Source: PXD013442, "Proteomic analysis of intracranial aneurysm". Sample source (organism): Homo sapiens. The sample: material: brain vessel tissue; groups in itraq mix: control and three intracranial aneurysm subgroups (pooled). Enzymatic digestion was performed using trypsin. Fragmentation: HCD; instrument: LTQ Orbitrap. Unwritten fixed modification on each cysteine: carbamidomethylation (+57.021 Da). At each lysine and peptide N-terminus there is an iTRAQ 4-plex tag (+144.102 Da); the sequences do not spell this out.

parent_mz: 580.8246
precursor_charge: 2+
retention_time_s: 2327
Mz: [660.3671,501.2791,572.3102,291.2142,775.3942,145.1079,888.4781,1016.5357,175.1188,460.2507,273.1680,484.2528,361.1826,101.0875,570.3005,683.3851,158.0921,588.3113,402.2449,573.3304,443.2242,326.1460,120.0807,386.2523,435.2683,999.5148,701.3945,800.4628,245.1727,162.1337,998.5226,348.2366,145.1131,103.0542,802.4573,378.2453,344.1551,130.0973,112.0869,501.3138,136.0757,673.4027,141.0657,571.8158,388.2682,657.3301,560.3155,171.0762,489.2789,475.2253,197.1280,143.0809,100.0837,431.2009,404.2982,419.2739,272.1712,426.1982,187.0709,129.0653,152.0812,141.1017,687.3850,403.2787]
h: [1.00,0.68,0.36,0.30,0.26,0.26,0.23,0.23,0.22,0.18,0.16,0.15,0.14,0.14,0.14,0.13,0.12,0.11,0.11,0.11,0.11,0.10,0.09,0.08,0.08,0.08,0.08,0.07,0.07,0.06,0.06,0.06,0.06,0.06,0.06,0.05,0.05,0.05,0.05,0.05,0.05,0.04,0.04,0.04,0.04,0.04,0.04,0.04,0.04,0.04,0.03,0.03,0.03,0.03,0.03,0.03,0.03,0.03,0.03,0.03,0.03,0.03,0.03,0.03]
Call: QLDSIVGER - 0.99
Calculated mass: 1159.6319 Da; Bonds covered: 7 of 8
Peak labels:
imm. R-NH3 112.09
whole tag 145.11
y1-NH3 158.09
y1 175.12
internal GE 187.07
a1 245.17
b1 273.17
y3-NH3 344.16
y3 361.18
b2 386.25
y4-NH3 443.22
y4 460.25
b3-NH3 484.25
b3 501.28
a4 560.32
b4-H2O 570.30
prec-H2O(2+) 571.82
prec-NH3(2+) 572.31
y5 573.33
b4 588.31
y6 660.37
a5 673.40
b5-H2O 683.39
b5 701.39
y7 775.39
b6 800.46
y8 888.48